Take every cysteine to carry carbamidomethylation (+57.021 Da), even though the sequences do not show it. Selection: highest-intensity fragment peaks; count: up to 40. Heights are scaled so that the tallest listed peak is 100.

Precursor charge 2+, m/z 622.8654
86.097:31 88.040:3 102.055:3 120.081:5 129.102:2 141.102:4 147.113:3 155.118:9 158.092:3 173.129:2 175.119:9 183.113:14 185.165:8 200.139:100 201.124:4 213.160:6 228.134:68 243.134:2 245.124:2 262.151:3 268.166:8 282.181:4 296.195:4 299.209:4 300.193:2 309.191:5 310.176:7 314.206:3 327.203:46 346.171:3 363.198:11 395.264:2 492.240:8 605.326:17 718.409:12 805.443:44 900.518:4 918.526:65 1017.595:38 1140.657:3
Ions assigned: y1+ at 175.119; y2+ at 262.151; y3+ at 363.198; y4+ at 492.240; y5+ at 605.326; y6+ at 718.409; y7+ at 805.443; y8+ at 918.526; y9+ at 1017.595; b2+ at 228.134; b3+ at 327.203; y1-NH3+ at 158.092; y2-NH3+ at 245.124; y3-NH3+ at 346.171; y8-H2O+ at 900.518; b3-H2O+ at 309.191; b3-NH3+ at 310.176; a2+ at 200.139; a3+ at 299.209; internal LS-CO at 173.129; internal LS-H2O at 183.113; internal LV-CO at 185.165; internal LS at 201.124; internal LV at 213.160; internal IE at 243.134; internal VLS-H2O at 282.181; internal LSL-H2O at 296.195; internal VLS at 300.193; internal LSL at 314.206; immonium L/I at 86.097; immonium E at 102.055
Leading candidate: NLVLSLIETSR 99%
Molecular formula: C54H97N15O18
Precursor mass error: +2.1 ppm
Explained intensity: 93%
Cleavages seen: 9 of 10
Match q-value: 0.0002
Protein: Annexin (nex-3, Q27473)
Position in protein: 230-240
Residues whose order the peaks leave open: N1-L2

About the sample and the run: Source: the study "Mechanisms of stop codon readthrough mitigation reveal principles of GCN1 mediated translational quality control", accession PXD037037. Organisms in this study: Caenorhabditis elegans and Homo sapiens. The proteins underwent trypsin digestion. Spectra were acquired by HCD fragmentation; the instrument was Q Exactive HF.